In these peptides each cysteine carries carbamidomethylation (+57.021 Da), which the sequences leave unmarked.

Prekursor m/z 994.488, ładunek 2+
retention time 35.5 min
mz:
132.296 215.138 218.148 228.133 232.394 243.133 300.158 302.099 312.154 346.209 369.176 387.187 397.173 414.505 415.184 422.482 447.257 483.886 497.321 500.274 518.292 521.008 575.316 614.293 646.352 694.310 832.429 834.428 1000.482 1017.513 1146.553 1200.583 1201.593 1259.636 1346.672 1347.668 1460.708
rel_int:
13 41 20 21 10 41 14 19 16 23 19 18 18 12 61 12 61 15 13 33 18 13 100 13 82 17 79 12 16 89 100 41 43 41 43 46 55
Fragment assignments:
* 215.138 = a2
* 218.148 = y2
* 228.133 = int. IN
* 243.133 = b2
* 300.158 = b3
* 302.099 = int. EGD
* 346.209 = y3
* 387.187 = a4
* 397.173 = b4-H2O
* 415.184 = b4
* 447.257 = y4
* 518.292 = y5
* 575.316 = y6
* 646.352 = y7
* 832.429 = y8
* 1000.482 = y10-NH3
* 1017.513 = y10
* 1146.553 = y11
* 1259.636 = y12
* 1346.672 = y13
* 1347.668 = y13+i
* 1460.708 = y14
Proposed peptides:
* LEGDINSLEGQWAGATQAK (very high, 99%)
Mods: none
Formula: C85H134N24O31
Theoretical neutral mass: 1986.9647 Da
Matched intensity: 78%
Cleavages seen: 15 of 18
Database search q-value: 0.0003
Residues whose order the peaks leave open: L1-E2, G10-Q11, A18-K19

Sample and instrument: Proteolysis was carried out with trypsin. Fragmentation: HCD; instrument: Q Exactive HF.